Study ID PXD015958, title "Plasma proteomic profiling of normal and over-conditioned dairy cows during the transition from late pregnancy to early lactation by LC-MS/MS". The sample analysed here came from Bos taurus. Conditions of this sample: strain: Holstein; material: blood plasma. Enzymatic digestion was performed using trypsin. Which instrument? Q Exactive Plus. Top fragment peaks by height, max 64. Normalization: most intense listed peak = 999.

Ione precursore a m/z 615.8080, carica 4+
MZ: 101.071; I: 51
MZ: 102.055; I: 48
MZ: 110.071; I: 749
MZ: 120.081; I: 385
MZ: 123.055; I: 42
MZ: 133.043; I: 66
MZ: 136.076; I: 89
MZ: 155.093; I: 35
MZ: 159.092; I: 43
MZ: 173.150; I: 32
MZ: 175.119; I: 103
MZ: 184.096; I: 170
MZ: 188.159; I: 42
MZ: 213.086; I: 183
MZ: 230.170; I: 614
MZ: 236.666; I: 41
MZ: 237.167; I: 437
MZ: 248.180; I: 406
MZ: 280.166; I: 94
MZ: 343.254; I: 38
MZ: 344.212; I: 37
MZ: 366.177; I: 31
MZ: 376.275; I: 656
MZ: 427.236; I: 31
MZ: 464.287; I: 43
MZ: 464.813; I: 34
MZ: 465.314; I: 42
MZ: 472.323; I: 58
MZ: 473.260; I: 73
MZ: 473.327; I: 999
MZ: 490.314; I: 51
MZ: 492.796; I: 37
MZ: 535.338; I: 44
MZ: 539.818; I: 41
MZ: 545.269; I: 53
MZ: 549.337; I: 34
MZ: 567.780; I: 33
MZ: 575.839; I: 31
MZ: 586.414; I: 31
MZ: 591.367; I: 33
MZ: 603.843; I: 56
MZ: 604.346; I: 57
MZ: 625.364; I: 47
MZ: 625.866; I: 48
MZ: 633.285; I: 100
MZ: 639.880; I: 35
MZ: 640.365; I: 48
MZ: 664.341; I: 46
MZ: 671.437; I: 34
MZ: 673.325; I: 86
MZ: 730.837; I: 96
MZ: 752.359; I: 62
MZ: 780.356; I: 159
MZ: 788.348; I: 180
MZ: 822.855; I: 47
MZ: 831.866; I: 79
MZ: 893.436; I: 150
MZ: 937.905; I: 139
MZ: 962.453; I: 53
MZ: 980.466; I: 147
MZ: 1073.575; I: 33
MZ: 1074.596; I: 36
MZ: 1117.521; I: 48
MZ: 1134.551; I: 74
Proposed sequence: [TMT6plex]-NEC[Carbamidomethyl]FLSHK[Succinyl]DDSPDLPK[TMT6plex]
Probability: 90%
PTMs: a TMT 6/10/11-plex tag on the N-terminus, carbamidomethylation on C3, succinylation on K8 and a TMT 6/10/11-plex tag on K16
Calculated mass: 2459.2044 Da
Matched intensity: 71%
Bond coverage: 14 of 15
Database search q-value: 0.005
Species: Bos taurus
Assignments: 473.327 [y2], 110.071 [immonium H], 376.275 [y1], 230.170 [tag ion], 237.167 [y2²⁺], 120.081 [immonium F], 213.086 [internal-PD], 788.348 [b10²⁺], 780.356 [b4], 893.436 [b5], 980.466 [b6], 937.905 [b13²⁺], 633.285 [b3], 730.837 [b9²⁺], 673.325 [b8²⁺], 831.866 [b11²⁺], 473.260 [b2], 133.043 [immonium C(cam)], 752.359 [a4], 962.453 [b6-H2O], 102.055 [immonium E], 1117.521 [b7], 822.855 [b11-H2O²⁺], 344.212 [b1], 586.414 [y3], 366.177 [internal-HK[Succinyl]]